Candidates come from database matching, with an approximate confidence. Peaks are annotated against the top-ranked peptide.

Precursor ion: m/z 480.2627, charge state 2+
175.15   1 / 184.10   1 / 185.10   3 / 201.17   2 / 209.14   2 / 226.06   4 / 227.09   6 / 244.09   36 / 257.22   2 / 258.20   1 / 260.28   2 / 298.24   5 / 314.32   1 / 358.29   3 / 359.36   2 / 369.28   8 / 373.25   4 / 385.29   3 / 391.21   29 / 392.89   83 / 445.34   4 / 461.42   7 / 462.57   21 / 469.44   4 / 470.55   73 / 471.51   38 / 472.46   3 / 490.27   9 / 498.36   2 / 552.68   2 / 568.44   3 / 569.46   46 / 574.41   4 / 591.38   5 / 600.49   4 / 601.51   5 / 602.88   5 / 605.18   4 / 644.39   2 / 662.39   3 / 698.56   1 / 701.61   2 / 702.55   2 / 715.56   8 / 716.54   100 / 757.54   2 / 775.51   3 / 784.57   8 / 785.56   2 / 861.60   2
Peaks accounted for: 185.10 [y(1)]; 226.06 [b(2)-H2O]; 227.09 [b(2)-NH3]; 244.09 [b(2)]; 298.24 [y(2)]; 369.28 [y(3)]; 373.25 [b(3)-H2O]; 391.21 [b(3)]; 470.55 [y(4)]; 490.27 [b(4)]; 569.46 [y(5)]; 574.41 [b(5)-NH3]; 591.38 [b(5)]; 644.39 [b(6)-H2O]; 662.39 [b(6)]; 716.54 [y(6)]; 775.51 [b(7)]
Candidate sequences: {"DQFVTALR(+10)": 0.99}
Modified residues: a heavy SILAC label on R8 | Calculated monoisotopic mass: 958.5111 Da | Share of listed intensity explained: 59% | Bond coverage: 6 of 7 | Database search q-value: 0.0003 | Protein: D-isomer specific 2-hydroxyacid dehydrogenase (NWMN_0801, A0A0H3KBQ5) | Protein positions: 37-44 | Observed mass: 958.511 Da | Order not fixed by the main ion series: D1-Q2

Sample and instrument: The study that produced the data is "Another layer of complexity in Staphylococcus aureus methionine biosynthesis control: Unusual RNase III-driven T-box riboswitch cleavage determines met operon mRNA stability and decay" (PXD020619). The analysed material came from Staphylococcus aureus subsp. aureus str. Newman. Conditions of this sample: strain: Newman; material: cells; medium: chemically defined medium without methionine; treatment: methionine addition after methionine deprivation; dose: 10 mM methionine. Digestion enzyme: trypsin. Fragment m/z values are accurate only to about 0.5.